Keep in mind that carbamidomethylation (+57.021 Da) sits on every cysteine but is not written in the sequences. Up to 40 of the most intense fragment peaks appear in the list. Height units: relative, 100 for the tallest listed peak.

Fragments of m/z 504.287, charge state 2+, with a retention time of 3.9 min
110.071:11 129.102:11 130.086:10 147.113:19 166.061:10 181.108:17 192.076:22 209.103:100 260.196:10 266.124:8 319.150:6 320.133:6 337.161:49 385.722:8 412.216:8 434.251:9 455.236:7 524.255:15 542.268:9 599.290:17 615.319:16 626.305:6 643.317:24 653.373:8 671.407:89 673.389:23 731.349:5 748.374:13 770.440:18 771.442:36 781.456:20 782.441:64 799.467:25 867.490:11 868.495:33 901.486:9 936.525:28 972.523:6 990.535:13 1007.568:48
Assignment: AHQPNSLLK
Conf.: high
Modifications: none
Elemental formula: C44H74N14O13
Matched intensity: 65%
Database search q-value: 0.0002
Measured neutral mass: 1006.559 Da
Residues whose order the peaks leave open: P4-L7
Peak annotations:
110.071: imm(H)
129.102: y1-H2O
130.086: y1-NH3
147.113: y1
181.108: a2
209.103: b2
260.196: y2
266.124: internal HQ
319.150: b3-H2O
320.133: b3-NH3
337.161: b3
412.216: internal PNSL
671.407: y6
731.349: b7-NH3
748.374: b7
781.456: y7-H2O
782.441: y7-NH3
799.467: y7
936.525: y8
1007.568: precursor

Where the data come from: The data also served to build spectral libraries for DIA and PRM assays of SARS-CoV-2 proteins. The protease used was trypsin. Instrument = Orbitrap Fusion Lumos.